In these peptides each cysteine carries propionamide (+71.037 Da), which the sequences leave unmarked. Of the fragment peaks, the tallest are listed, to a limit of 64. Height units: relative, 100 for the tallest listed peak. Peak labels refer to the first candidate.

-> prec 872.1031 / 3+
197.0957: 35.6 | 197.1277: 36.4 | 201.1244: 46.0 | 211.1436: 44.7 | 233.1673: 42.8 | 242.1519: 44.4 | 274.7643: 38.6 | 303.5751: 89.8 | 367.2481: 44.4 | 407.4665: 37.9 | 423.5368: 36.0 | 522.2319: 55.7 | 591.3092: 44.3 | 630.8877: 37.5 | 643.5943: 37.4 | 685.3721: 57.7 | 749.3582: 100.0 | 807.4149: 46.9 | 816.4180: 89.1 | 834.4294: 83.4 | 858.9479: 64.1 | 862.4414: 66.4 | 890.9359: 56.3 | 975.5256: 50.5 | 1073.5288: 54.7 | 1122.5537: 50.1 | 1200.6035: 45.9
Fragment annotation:
y3++ +AM(ox)R: 197.0957
y4 +E: 522.2319
y6 +NL: 749.3582
y7 +L: 862.4414
y8 +L: 975.5256
y9 +M(ox): 1122.5537
y16++: 890.9359
b9: 834.4294
b9-H2O: 816.4180
int. LP: 211.1436
int. PPPEGL: 591.3092
Best match: VGSPPPEGLPGFNSGVM(ox)LLNLEAM(ox)R - strong
PTMs: oxidation on M17 and oxidation on M24 | Chemical formula: C114H184N30O36S2 | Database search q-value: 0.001 | Protein: Xyloside xylosyltransferase 1 (XXYLT1, Q1RMU6) | Neutral mass: 2613.287 Da | Residues whose order the peaks leave open: V1-L9, P10-V16, N20-L21, A23-R25

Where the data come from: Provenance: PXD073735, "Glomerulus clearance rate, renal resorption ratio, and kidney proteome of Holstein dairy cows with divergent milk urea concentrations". The sample was prepared from Bos taurus. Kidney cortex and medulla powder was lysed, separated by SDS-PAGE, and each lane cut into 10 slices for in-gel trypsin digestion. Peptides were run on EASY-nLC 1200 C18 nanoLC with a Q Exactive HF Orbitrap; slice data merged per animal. The sample: strain: German Holstein; material: kidney cortex and medulla; medium: total mixed ration, 15% crude protein. Digestion protease: trypsin. Spectra from Q Exactive HF.